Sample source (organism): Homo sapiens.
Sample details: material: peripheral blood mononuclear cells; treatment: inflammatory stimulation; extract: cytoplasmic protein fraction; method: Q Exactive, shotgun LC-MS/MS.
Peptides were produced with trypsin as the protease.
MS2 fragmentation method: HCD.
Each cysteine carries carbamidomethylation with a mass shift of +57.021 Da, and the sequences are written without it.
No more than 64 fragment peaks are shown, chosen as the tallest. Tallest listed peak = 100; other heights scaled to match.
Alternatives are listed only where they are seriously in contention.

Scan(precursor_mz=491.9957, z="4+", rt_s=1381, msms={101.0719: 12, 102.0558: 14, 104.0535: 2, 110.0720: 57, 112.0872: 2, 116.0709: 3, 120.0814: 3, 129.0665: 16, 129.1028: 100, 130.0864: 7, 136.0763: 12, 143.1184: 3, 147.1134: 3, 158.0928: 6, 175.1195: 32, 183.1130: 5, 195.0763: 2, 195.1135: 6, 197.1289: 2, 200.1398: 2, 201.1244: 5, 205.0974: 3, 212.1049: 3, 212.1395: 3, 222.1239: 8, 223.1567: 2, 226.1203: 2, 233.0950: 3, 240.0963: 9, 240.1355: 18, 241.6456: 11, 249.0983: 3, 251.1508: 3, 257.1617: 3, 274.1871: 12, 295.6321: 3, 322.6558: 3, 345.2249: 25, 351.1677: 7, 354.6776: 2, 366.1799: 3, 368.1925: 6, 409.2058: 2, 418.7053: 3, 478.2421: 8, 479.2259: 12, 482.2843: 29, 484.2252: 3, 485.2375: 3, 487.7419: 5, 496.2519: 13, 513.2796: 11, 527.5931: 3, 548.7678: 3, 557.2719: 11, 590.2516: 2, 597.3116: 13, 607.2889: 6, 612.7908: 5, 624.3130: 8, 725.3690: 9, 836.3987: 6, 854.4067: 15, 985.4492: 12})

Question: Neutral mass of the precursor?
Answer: 1963.954 Da, from (m/z − 1.00728) × 4.

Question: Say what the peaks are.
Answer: 175.1195 is y1, 274.1871 is y2, 345.2249 is y3, 482.2843 is y4, 241.6456 is y4 2+, 597.3116 is y5, 725.3690 is y6, 854.4067 is y7, 985.4492 is y8, 557.2719 is y9 2+, 240.0963 is b2, 368.1925 is b3, 496.2519 is b4, 624.3130 is b5, 158.0928 is y1-NH3, 257.1617 is y2-NH3, 354.6776 is y6-NH3 2+, 836.3987 is y7-H2O, 418.7053 is y7-H2O 2+, 484.2252 is y8-H2O 2+, 548.7678 is y9-NH3 2+, 612.7908 is y10-H2O 2+, 351.1677 is b3-NH3, 478.2421 is b4-H2O, 479.2259 is b4-NH3, 607.2889 is b5-NH3, 212.1049 is a2, 487.7419 is p-NH3 4+, 485.2375 is internal-QQVE, 513.2796 is internal-QKQQ, 101.0719 is immonium Q, 102.0558 is immonium E, 104.0535 is immonium M, 110.0720 is immonium H, 112.0872 is immonium R-NH3

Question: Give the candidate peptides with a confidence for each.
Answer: {"[-17.0265]-QQKQQVEKMEQDHAVR": "99%"}

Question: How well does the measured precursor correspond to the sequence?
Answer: The calculated m/z is 491.9956, so the error is +0.1 ppm.

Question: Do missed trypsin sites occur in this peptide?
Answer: It contains 2, located after K3 and K8.

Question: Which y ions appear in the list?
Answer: y1, y2, y3, y4, y5, y6, y7, y8 and y9.

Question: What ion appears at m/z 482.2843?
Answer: m/z 482.2843 corresponds to y4, i.e. the last 4 residues (HAVR), charge 1+.